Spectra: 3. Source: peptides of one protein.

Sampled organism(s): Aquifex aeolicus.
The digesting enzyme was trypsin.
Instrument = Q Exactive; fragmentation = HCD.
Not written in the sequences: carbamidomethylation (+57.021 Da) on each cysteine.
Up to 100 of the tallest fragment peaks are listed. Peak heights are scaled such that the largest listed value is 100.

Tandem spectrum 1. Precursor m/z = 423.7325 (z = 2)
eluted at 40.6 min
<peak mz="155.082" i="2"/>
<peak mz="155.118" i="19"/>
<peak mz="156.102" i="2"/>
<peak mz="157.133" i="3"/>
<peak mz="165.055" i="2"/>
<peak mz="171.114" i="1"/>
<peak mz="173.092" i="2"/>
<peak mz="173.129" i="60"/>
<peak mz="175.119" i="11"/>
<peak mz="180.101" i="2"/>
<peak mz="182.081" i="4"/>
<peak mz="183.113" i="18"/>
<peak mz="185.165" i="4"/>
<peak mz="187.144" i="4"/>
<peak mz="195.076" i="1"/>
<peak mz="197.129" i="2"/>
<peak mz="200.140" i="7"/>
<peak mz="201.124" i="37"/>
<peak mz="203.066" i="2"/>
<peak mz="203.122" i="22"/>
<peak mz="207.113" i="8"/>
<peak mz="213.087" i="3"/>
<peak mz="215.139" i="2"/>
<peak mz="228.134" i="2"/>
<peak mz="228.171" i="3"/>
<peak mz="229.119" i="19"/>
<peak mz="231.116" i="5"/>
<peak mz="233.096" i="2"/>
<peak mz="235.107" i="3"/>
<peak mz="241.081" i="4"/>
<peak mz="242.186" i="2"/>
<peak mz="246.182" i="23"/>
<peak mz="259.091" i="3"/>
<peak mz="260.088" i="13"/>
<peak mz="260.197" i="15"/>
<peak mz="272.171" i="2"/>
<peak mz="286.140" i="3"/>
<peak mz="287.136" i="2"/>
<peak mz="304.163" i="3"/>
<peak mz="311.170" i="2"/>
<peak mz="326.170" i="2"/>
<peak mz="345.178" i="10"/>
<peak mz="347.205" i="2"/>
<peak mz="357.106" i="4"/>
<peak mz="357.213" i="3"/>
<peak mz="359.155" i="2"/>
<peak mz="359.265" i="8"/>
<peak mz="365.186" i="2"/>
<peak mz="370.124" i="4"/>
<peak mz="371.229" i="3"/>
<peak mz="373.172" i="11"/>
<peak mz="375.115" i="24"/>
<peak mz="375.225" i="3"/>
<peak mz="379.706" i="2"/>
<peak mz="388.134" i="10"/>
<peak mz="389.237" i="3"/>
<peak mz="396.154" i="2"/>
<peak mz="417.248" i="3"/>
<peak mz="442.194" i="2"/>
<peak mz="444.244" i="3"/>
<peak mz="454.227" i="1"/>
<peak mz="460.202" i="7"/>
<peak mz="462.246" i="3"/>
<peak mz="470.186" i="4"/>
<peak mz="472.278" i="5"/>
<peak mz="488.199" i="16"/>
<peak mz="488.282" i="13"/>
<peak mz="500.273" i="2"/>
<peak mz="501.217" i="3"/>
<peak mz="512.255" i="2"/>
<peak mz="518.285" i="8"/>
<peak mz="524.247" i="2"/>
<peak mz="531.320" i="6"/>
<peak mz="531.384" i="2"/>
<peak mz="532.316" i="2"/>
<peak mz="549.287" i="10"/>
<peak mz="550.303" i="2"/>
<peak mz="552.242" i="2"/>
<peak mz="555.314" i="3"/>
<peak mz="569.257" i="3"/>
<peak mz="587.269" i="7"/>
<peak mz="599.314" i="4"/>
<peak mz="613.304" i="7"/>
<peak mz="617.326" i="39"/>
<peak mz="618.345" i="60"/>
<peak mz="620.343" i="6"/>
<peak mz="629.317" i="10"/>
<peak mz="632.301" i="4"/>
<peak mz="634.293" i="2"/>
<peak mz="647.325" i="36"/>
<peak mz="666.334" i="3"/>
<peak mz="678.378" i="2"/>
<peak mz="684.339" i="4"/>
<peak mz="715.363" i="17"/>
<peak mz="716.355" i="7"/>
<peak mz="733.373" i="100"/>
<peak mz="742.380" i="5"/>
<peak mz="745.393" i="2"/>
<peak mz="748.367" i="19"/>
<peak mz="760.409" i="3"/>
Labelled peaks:
y2	246.182
y3	359.265
y5	531.320
y6	618.345
y7	733.373
b2	229.119
b4	373.172
b5	488.199
y2-H2O	228.171
y7-H2O	715.363
b5-H2O	470.186
a2	201.124
a4	345.178
a5	460.202
int. DSG	260.088
int. GDI	286.140
int. DSGD	375.115
Top hit: IDSGDIVK
Probability: 0.99
Probable co-eluting peptide: VMEALER, 2+, precursor 424.22. Ions: y1 175.119, b2 231.116, y2 304.163, y3 417.248, y4 488.282, y5 617.326, y6 748.367

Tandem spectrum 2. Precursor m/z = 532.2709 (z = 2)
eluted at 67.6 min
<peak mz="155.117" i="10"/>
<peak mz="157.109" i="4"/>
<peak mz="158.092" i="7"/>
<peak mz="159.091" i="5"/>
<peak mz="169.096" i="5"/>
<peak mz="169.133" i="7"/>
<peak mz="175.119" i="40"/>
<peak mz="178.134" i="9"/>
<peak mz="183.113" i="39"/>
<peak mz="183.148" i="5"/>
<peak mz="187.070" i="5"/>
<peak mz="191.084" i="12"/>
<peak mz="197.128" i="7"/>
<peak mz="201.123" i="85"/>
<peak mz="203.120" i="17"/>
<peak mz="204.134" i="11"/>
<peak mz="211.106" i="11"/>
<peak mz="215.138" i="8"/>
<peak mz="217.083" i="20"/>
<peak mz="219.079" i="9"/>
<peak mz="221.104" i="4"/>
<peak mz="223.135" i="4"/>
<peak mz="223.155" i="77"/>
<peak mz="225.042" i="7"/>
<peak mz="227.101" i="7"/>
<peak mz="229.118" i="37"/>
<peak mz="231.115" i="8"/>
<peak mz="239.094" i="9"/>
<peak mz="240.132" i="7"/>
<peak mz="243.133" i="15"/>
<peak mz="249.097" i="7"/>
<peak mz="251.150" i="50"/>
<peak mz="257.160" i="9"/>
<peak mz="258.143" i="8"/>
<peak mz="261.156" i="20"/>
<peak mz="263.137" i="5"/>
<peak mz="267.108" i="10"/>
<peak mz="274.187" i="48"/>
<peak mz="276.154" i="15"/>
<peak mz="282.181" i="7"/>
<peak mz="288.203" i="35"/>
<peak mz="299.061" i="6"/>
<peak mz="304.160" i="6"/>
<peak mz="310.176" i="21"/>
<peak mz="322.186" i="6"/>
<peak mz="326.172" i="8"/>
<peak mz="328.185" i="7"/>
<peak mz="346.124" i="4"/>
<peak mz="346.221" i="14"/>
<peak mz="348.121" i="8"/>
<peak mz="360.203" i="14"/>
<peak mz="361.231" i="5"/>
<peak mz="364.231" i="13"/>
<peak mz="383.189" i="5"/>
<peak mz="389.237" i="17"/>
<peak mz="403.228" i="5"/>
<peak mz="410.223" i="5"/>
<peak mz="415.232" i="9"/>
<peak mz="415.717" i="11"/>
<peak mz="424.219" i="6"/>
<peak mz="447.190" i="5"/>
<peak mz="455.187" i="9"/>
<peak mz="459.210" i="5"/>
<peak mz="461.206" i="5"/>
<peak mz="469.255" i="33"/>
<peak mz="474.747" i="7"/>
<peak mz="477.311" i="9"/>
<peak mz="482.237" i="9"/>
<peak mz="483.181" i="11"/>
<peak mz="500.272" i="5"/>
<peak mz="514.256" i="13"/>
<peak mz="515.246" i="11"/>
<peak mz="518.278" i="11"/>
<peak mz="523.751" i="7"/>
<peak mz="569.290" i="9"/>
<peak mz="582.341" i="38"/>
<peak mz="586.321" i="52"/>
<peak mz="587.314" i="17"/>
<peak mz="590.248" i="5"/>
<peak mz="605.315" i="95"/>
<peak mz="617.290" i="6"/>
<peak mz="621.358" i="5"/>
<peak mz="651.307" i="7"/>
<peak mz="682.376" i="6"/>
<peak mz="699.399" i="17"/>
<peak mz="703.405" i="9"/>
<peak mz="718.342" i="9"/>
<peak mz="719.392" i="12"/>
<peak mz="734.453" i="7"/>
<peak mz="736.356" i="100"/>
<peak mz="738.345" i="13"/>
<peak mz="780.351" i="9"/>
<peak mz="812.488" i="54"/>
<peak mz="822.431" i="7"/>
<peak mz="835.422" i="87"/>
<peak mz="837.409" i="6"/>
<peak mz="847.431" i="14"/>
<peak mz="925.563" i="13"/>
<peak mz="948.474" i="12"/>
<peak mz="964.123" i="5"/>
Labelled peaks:
y2	276.154
y3	389.237
y4	518.278
y5	605.315
y6	736.356
y7	835.422
b2	229.118
b3	328.185
y2-H2O	258.143
y4-H2O	500.272
y5-H2O	587.314
y6-H2O	718.342
b2-H2O	211.106
b3-H2O	310.176
a2	201.123
precursor-NH3^2	523.751
int. MSE	348.121
int. VMSE	447.190
int. SELE	459.210
int. MSEL	461.206
Top hit: EVVMSELEK
Probability: 0.99
Probable co-eluting peptide: HIILPEVGGK, 2+, precursor 531.82. Ions: y2 204.134, b2 251.150, y3 261.156, b3 364.231, y6 586.321, y7 699.399, y8 812.488, y9 925.563

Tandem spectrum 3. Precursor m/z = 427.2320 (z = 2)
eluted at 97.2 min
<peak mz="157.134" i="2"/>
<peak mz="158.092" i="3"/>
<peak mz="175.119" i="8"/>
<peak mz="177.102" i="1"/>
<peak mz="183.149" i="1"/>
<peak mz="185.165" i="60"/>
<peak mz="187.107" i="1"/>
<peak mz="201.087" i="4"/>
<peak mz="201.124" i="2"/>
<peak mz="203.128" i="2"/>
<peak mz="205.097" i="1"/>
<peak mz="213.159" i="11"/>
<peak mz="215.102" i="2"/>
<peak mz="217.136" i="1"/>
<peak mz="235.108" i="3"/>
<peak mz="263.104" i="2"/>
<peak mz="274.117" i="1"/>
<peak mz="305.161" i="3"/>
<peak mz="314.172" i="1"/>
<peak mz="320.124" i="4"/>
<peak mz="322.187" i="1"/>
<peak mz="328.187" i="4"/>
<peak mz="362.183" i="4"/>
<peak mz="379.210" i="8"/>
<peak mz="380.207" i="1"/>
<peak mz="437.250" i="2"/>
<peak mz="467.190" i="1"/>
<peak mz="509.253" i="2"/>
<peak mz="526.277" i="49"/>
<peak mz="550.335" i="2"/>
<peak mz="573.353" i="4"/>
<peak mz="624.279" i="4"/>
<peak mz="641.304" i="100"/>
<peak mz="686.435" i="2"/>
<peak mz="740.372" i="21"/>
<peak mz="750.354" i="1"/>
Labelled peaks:
y1	175.119
y2	322.187
y3	379.210
y4	526.277
y5	641.304
y6	740.372
b2	213.159
b3	328.187
y1-NH3	158.092
y2-NH3	305.161
y3-NH3	362.183
y4-NH3	509.253
y5-NH3	624.279
a2	185.165
int. FG-CO	177.102
int. VD-CO	187.107
int. FG	205.097
int. VD	215.102
int. DF-CO	235.108
int. DF	263.104
int. DFG	320.124
int. DFGF	467.190
Top hit: LVDFGFR
Probability: 0.99

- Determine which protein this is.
  Nicotinate phosphoribosyltransferase (aq_1056, O67155).

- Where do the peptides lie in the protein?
  LVDFGFR (150-156), IDSGDIVK (253-260), EVVMSELEK (396-404).

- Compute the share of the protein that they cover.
  24 out of 426 residues (6%).